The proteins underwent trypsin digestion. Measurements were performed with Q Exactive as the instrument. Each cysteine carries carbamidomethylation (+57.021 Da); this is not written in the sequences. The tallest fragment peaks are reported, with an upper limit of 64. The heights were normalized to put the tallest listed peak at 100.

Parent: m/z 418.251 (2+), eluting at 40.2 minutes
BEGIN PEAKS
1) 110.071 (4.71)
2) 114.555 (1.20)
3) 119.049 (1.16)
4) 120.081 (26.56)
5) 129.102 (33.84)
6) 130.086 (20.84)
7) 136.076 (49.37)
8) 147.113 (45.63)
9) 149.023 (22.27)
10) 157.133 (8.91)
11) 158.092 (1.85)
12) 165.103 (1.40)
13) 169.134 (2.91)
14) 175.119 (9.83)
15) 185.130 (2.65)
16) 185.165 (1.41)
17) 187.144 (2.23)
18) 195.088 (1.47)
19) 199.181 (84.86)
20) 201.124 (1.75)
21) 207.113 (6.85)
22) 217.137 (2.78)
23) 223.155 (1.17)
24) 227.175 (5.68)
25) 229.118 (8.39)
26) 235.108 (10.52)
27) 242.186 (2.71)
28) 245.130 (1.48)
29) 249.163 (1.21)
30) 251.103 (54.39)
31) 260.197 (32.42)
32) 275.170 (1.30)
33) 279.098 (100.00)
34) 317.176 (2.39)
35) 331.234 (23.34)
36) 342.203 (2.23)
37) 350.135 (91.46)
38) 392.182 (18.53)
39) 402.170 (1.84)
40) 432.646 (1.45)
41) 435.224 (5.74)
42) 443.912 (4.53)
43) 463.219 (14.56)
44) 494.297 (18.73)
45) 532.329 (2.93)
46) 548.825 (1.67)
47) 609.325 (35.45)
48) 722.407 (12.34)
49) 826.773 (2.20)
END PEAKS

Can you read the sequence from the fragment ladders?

Precursor: m/z 418.251; charge: 2+; neutral mass: 834.487 Da.

y ions read from the C-terminal end; the starting point is water plus a proton (19.018):
y1 147.113: +128.095 = K
y2 260.197: +113.084 = L/I
y3 331.234: +71.037 = A
y4 494.297: +163.063 = Y
y5 609.325: +115.028 = D
y6 722.407: +113.082 = L/I
Taking the last y ion from MH+ leaves 113.09 = L/I

The b-ion series, read from the N-terminus, with a start of 1.007 (one proton):
b2 227.175: +226.168 = perhaps L/I + L/I
b3 342.203: +115.028 = D

With a calculated mass of 834.485 Da, LIDYAIK is the matched peptide. The ladders do not distinguish L from I.

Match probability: 0.99
Assignments:
ion	m/z
DY internal	279.098
DYA internal	350.135
a2	199.181
DY-CO internal	251.103
imm Y	136.076
y1	147.113
y5	609.325
y1-H2O	129.102
y2	260.197
y3	331.234
y1-NH3	130.086
y4	494.297
IDY internal	392.182
IDYA internal	463.219
y6	722.407
YA internal	235.108
AI-CO internal	157.133
ID internal	229.118
YA-CO internal	207.113
b2	227.175
y2-H2O	242.186
AI internal	185.130
b3	342.203
ID-CO internal	201.124